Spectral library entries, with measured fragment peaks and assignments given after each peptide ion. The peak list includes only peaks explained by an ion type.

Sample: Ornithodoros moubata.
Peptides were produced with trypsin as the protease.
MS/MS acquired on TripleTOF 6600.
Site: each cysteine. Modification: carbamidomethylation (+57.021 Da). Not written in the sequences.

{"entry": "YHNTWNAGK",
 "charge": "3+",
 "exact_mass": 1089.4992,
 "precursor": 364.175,
 "mz": [110.071,129.102,136.078,147.113,159.092,160.092,186.127,204.136,275.172,301.131,351.656,372.189,389.215,390.212,415.174,516.222,674.307,685.286,702.296],
 "RelativeIntensity": [155,140,218,135,574,186,124,406,310,365,159,480,999,72,197,477,831,78,61],
 "ion": ["Imm-H","y1-H2O","Imm-Y","y1","Imm-W","Imm-W isotope","y2-H2O","y2","y3","b2","b5(2+)","y4-NH3","y4","y4 isotope","b3","b4","a5","b5-NH3","b5"]}
Probability: 99%